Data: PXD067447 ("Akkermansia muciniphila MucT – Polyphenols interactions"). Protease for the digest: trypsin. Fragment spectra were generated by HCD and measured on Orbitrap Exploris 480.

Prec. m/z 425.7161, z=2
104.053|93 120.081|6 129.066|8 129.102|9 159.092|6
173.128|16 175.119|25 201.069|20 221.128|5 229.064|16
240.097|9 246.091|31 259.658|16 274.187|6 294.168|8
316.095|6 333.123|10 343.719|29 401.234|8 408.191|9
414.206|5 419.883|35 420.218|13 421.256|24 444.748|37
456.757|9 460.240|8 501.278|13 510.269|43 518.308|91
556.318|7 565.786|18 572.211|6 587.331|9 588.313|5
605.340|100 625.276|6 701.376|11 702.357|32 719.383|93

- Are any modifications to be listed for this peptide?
  Negative.

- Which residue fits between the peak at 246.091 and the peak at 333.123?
  The gap is 87.032, which matches serine (S), residue mass 87.032.

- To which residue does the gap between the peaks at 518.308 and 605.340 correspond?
  The separation is 87.032, consistent with serine (S) at residue mass 87.032.

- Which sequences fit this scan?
  MNSPFVR, probability 99%

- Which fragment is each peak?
  y1 +R at 175.119, y2 +V at 274.187, y3 +F at 421.256, y4 +P at 518.308, y4^2 at 259.658, y5 +S at 605.340, y6 +N at 719.383, b2 +MN at 246.091, b3 +S at 333.123, y4-NH3 at 501.278, y5-H2O at 587.331, y5-NH3 at 588.313, y5-H2O^2 at 294.168, y6-H2O at 701.376, y6-NH3 at 702.357, b2-NH3 at 229.064, b3-NH3 at 316.095, immonium M at 104.053, immonium F at 120.081

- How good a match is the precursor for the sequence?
  Theory gives m/z 425.7156; the error is then +1.1 ppm.